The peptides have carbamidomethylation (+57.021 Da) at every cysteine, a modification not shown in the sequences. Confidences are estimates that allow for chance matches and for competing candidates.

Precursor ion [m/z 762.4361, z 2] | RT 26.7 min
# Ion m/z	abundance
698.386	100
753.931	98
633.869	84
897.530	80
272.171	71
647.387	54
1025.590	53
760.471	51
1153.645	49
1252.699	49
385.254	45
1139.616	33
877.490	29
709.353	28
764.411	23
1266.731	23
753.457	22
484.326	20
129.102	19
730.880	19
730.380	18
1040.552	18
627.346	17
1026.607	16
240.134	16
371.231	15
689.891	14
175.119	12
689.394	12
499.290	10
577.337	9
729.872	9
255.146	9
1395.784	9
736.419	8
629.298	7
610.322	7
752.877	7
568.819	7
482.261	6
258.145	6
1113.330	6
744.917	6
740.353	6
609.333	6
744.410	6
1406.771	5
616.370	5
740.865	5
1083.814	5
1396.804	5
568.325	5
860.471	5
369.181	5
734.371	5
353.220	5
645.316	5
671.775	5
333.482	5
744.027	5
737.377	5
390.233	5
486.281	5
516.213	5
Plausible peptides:
* KEIQQHLYVIPR (confidence 99%)
Formula: C70H114N20O18
Precursor error: -2.9 ppm
Matched intensity: 79%
Cleavages seen: 11 of 11
Residues the ladder does not order: none
Fragment assignments:
175.12 y_1
272.17 y_2
385.25 y_3
484.33 y_4
647.39 y_5
760.47 y_6
897.53 y_7
1025.59 y_8
1153.65 y_9
1266.73 y_10
633.87 y_10^2+
1395.78 y_11
698.39 y_11^2+
258.15 b_2
371.23 b_3
499.29 b_4
627.35 b_5
764.41 b_6
877.49 b_7
1040.55 b_8
1139.62 b_9
1252.70 b_10
255.15 y_2-NH3
568.82 y_9-NH3^2+
689.39 y_11-H2O^2+
240.13 b_2-H2O
353.22 b_3-H2O
482.26 b_4-NH3
609.33 b_5-H2O
610.32 b_5-NH3
860.47 b_7-NH3
753.93 precursor-NH3^2+
689.89 y_11-H2O^2+ M+1

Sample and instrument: Conditions of this sample: run type: standard. Tandem mass spectra were obtained by HCD. No biological sample was used; the peptides were synthesised.